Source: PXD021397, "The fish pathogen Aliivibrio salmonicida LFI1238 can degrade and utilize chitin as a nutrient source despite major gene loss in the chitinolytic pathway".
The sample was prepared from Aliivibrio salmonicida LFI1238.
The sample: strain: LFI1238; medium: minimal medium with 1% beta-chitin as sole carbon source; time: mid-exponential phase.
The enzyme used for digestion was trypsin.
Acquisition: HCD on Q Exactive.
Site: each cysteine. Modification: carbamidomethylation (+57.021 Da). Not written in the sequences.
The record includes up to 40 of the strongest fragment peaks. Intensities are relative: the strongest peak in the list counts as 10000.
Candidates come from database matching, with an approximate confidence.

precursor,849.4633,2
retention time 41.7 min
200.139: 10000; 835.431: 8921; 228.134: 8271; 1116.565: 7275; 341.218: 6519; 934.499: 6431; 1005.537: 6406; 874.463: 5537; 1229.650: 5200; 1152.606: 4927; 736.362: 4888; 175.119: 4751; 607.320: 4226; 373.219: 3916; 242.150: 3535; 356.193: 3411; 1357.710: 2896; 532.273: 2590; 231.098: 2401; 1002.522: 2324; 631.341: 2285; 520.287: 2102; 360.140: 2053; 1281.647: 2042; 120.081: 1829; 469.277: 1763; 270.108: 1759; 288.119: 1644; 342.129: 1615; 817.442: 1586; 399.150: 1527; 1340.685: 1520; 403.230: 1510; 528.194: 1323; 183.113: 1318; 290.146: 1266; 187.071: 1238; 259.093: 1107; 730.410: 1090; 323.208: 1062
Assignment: NLLQLNQGSVVELDR [secure]
Elemental formula: C72H124N22O25; Calculated monoisotopic mass: 1696.9108 Da; Bond coverage: 13 of 14; From protein: Flagellar motor switch protein FliN (fliN, B6EJD0); Protein positions: 68-82; Protein's organism: Aliivibrio salmonicida; Neutral mass: 1696.912 Da
Fragment annotation: a2 (200.14), b2 (228.13), y10 (1116.57), b3 (341.22), y8 (874.46), y11 (1229.65), y1 (175.12), int(LQ) (242.15), int(QLN) (356.19), y12 (1357.71), y4 (532.27), y9 (1002.52), y5 (631.34), b4 (469.28), y7 (817.44), y12-NH3 (1340.69), y3 (403.23), y2 (290.15), y6 (730.41), b3-H2O (323.21)
Probably mixed in: ADTEEFAVVESFPTR [z=2] - b2 (187.07), b3 (288.12), y3 (373.22), y4 (520.29), y5 (607.32), y6 (736.36), y7 (835.43), y8 (934.50), y9 (1005.54), y10 (1152.61), y11 (1281.65)